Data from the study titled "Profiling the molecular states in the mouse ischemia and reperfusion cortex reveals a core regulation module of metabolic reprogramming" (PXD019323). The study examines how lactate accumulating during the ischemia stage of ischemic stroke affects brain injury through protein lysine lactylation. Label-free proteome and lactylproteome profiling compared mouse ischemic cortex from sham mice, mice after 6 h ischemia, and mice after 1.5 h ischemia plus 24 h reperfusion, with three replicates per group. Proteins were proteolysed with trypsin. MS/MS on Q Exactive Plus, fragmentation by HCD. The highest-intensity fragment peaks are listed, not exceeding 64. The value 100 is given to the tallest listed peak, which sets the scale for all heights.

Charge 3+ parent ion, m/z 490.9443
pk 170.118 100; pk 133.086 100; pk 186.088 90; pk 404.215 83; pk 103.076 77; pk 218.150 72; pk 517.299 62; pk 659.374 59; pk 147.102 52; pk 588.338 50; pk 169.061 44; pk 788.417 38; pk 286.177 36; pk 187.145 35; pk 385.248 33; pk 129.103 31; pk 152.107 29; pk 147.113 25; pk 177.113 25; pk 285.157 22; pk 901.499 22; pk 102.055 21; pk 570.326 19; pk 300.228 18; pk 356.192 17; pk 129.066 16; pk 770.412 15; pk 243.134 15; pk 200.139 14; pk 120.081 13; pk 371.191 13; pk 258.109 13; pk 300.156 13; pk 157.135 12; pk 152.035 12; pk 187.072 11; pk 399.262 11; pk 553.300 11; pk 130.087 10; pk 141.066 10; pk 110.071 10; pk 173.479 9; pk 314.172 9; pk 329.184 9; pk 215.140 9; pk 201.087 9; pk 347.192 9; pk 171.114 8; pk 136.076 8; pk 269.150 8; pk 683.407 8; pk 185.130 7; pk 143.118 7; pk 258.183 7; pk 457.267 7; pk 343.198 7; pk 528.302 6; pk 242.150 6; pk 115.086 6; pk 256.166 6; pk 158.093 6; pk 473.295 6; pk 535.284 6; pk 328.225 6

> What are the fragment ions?
y1 147.113
y2 218.150
y3 347.192
y4 404.215
y5 517.299
y6 588.338
y7 659.374
y8 788.417
y9 901.499
b2 186.088
b3 285.157
b4 356.192
b5 570.326
b6 683.407
y1-18 129.103
y1-17 130.087
y2-18 200.139
y3-18 329.184
y8-18 770.412
b2-17 169.061
b5-17 553.300
a2 158.093
internal VA-28 143.118
internal AL-28 157.135
internal VA 171.114
internal AL 185.130
internal GE 187.072
internal EA 201.087
internal LE-28 215.140
internal ALG 242.150
internal LE 243.134
internal AAL 256.166
internal GEA 258.109
internal AK[hydroxyisobutyryl]-28 258.183
internal AK[hydroxyisobutyryl] 286.177
internal LGE 300.156
internal K[hydroxyisobutyryl]L-28 300.228
internal LEA 314.172
internal K[hydroxyisobutyryl]L 328.225
internal ALGE 371.191
internal VAK[hydroxyisobutyryl] 385.248
internal AK[hydroxyisobutyryl]L 399.262
internal K[hydroxyisobutyryl]LE 457.267
internal AK[hydroxyisobutyryl]LE 528.302
immonium E 102.055

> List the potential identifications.
GQVAK[hydroxyisobutyryl]LEAALGEAK
Reliability: high, 90%

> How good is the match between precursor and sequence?
The calculated m/z equals 490.9436; accordingly, the error equals +1.4 ppm.

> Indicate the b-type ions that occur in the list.
b2, b3, b4, b5 and b6.

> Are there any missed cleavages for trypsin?
Missed cleavages: none.

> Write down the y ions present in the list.
y1, y2, y3, y4, y5, y6, y7, y8 and y9.